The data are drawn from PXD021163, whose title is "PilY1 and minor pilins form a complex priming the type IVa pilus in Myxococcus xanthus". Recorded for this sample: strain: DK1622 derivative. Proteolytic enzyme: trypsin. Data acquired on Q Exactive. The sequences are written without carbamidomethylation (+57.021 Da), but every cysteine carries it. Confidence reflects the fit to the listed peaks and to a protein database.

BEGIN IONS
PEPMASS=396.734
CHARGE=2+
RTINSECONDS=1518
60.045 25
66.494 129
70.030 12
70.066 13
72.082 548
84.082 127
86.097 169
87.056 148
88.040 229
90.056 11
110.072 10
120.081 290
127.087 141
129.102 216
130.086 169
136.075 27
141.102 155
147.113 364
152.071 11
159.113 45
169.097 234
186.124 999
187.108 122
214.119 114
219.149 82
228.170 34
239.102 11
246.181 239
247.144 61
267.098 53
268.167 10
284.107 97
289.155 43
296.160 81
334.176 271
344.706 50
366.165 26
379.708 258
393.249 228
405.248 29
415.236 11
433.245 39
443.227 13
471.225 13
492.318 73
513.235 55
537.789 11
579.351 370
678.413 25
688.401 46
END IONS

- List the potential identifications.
  NVSVFVK
ID confidence: 99%

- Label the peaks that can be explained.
  m/z 60.045: S immonium
m/z 72.082: V immonium
m/z 84.082: K-NH3 immonium
m/z 87.056: a1
m/z 120.081: F immonium
m/z 129.102: y1-H2O
m/z 130.086: y1-NH3
m/z 147.113: y1
m/z 159.113: int(VS-CO)
m/z 169.097: int(VS-H2O)
m/z 186.124: a2
m/z 187.108: int(VS)
m/z 214.119: b2
m/z 219.149: int(VF-CO)
m/z 228.170: y2-H2O
m/z 246.181: y2
m/z 247.144: int(VF)
m/z 334.176: int(SVF)
m/z 393.249: y3
m/z 433.245: int(VSVF)
m/z 492.318: y4
m/z 579.351: y5
m/z 678.413: y6

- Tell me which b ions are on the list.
  b2.

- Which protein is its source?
  Small ribosomal subunit protein uS11 (rpsK, Q1D750), residues 98 to 104.